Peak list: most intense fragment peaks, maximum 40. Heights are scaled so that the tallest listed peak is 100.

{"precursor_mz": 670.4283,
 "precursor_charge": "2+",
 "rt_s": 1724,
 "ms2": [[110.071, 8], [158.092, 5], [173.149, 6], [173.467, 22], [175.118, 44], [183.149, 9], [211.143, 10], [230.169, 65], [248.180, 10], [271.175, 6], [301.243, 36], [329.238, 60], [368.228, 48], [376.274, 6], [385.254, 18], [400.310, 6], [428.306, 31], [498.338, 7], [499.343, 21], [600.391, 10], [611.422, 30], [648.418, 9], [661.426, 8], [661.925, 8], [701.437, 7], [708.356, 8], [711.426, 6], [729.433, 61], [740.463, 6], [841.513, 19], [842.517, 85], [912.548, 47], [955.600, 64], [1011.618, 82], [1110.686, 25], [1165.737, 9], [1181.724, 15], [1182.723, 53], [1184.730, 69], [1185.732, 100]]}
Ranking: {"(tmt)-VVATELLPLR": 0.99}
Modified residues: a TMT 6/10/11-plex tag on the N-terminus; Elemental formula: C59[13C]4H111N14[15N]O16; Calculated mass: 1338.8438 Da; Matched intensity: 71%; Backbone bonds with an ion: 8 of 9; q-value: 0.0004; Protein: Putative recessive suppressor of secretory protein (CTHT_0073800, G0SHY3); Position in protein: 93-102; Taxon: Chaetomium thermophilum; Stretches of unproven order: P8-L9
Ions assigned:
- y1-NH3, 158.092
- y1, 175.118
- int LP-CO, 183.149
- int LP, 211.143
- cleaved tag, 230.169
- y2-NH3, 271.175
- a1, 301.243
- b1, 329.238
- y3-NH3, 368.228
- y3, 385.254
- a2, 400.310
- b2, 428.306
- y4, 498.338
- b3, 499.343
- b4, 600.391
- y5, 611.422
- parent-H2O²⁺, 661.426
- parent-H2O²⁺+i, 661.925
- a5, 701.437
- b5-H2O, 711.426
- b5, 729.433
- y6, 740.463
- y7, 841.513
- b6, 842.517
- y8, 912.548
- b7, 955.600
- y9, 1011.618
- b9, 1165.737

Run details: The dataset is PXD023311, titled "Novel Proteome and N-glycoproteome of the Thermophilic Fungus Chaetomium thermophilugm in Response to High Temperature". Sample: Thermochaetoides thermophila. Experimental condition: strain: CGMCC 3.17990; material: mycelium; medium: CCM medium; time: 3 days growth; temperature: 30, 50 and 55 °C mixed in one TMT set; fraction: 2. Digest: trypsin. Acquisition details: instrument Q Exactive Plus, fragmentation HCD.